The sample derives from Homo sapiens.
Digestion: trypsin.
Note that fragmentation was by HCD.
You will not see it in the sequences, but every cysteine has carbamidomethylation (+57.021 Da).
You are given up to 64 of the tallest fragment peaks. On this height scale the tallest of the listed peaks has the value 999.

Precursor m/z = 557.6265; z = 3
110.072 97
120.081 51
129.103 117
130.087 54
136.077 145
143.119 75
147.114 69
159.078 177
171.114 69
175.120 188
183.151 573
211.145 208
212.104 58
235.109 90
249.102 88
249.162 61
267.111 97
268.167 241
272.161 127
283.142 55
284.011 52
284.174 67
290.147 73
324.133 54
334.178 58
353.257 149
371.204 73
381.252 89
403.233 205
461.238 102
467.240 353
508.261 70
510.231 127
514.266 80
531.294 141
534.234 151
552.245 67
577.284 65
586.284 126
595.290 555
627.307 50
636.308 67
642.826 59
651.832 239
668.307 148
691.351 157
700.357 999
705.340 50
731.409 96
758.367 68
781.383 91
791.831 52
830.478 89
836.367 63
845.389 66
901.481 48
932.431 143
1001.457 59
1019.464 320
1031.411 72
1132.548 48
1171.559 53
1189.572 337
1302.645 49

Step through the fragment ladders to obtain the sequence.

The 3+ precursor ion, m/z 557.6265, has neutral mass 1669.858 Da.

Start at 19.018 (water plus a proton) and follow the y series from the C-terminus:
y1 147.114: +128.096 = K
y2 284.174: +137.060 = H
y3 371.204: +87.030 = S
y4 508.261: +137.057 = H
y5 595.290: +87.029 = S
y6 758.367: +163.077 = Y
y7 845.389: +87.022 = S
y8 932.431: +87.042 = S
y9 1019.464: +87.033 = S
y10 1132.548: +113.084 = L/I
y11 1189.572: +57.024 = G
y12 1302.645: +113.073 = L/I
Intact peptide (MH+) less the final y ion: 368.22 = a stretch that the mass alone does not identify

b series, N-terminal end first, starting from the mass of a proton (1.007):
b2 159.078: +158.071 = a gap that fits A + S, or G + T (order open)
b3 272.161: +113.083 = L/I

From b 272.161, y 1302.645 and the neutral mass: 97.07 = P

Together the steps give <158.071>LPLGLSSSYSHSHK, with each open stretch written as its mass. Read L as L or I.

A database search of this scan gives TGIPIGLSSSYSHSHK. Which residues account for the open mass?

Gap 158.071 -> TG (158.069)
The whole peptide comes to 1669.842 Da, against 1669.858 measured.

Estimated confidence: 0.99
Ions assigned: y1+ 147.114, y2+ 284.174, y3+ 371.204, y4+ 508.261, y5+ 595.290, y6+ 758.367, y7+ 845.389, y8+ 932.431, y9+ 1019.464, y9++ 510.231, y10+ 1132.548, y11+ 1189.572, y12+ 1302.645, y12++ 651.832, y13++ 700.357, y13+++ 467.240, b2+ 159.078, b3+ 272.161, y1-H2O+ 129.103, y1-NH3+ 130.087, y5-H2O+ 577.284, y9-H2O+ 1001.457, y11-H2O+ 1171.559, y11-H2O++ 586.284, y12-H2O++ 642.826, y13-H2O++ 691.351, GI-CO internal 143.119, GI internal 171.114, IP-CO internal 183.151, IP internal 211.145, GIP internal 268.167, GIPI internal 381.252, immonium H 110.072, immonium Y 136.077